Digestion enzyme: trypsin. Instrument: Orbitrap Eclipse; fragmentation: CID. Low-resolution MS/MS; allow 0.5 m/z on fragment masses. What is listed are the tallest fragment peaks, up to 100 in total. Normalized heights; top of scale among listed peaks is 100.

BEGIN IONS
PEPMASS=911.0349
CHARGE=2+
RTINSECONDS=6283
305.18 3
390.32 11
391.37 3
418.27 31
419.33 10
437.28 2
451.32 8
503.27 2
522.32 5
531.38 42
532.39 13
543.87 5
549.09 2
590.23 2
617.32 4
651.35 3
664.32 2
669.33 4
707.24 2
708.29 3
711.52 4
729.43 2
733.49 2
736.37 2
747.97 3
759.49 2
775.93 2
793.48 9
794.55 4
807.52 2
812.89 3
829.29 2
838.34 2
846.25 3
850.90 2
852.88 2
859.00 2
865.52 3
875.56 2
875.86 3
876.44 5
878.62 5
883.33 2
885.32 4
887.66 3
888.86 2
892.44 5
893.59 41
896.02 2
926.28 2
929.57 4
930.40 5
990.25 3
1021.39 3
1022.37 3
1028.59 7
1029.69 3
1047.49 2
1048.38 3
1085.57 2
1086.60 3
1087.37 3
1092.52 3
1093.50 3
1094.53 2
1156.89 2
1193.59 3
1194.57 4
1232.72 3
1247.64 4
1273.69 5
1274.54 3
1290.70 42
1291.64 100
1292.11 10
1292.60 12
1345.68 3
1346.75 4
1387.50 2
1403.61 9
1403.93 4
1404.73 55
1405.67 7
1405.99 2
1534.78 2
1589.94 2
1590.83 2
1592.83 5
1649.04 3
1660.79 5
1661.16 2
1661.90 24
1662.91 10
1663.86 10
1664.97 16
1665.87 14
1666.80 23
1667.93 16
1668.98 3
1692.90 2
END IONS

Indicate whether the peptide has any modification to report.
Yes, the following: a TMTpro tag on the N-terminus.

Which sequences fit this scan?
[TMTpro]-LLPTAEVGFLGMIR - 99%

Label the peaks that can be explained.
736.37 y(6); 793.48 y(7); 892.44 y(8); 1092.52 y(10); 1193.59 y(11); 1290.70 y(12); 1403.61 y(13); 418.27 b(1); 531.38 b(2); 729.43 b(4); 929.57 b(6); 1028.59 b(7); 1085.57 b(8); 1232.72 b(9); 875.56 y(8)-NH3; 1273.69 y(12)-NH3; 711.52 b(4)-H2O; 390.32 a(1); 532.39 b(2) 13C; 794.55 y(7) 13C; 1029.69 b(7) 13C; 1274.54 y(12)-NH3 13C

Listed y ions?
y6, y7, y8, y10, y11, y12 and y13.